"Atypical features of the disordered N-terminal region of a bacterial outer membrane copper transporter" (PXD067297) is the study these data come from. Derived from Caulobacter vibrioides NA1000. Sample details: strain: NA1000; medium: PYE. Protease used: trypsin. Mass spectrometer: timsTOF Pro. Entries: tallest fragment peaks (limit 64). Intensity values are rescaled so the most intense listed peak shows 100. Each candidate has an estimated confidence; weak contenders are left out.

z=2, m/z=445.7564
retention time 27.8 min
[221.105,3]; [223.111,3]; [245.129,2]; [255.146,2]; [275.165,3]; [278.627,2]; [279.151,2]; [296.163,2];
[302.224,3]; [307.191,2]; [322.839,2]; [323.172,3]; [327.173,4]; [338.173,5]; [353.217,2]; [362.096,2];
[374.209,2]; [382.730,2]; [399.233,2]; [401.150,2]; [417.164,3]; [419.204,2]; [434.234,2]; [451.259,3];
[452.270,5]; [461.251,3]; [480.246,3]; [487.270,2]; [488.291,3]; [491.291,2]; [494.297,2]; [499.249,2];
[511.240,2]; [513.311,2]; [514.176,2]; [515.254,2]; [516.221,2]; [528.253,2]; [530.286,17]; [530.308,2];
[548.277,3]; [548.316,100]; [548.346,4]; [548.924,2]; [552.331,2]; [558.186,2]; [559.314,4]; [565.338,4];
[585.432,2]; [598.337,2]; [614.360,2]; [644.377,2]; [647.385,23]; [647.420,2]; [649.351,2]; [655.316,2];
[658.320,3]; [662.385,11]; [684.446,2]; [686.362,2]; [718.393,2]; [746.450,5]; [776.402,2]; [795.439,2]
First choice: GSVVPLYR
How sure: 98%
Molecular formula: C41H67N11O11; Theoretical neutral mass: 889.5022 Da; Explained intensity: 47%; Source protein: UDP-N-acetylglucosamine 4,6-dehydratase (CCNA_00233, A0A0H3C4S3); Location: 189-196; Stretches of unproven order: G1-S2, L6-R8
Ions assigned: 374.209: int PLY; 434.234: y3-NH3; 451.259: y3; 530.308: y4-H2O; 548.316: y4; 647.385: y5; 746.450: y6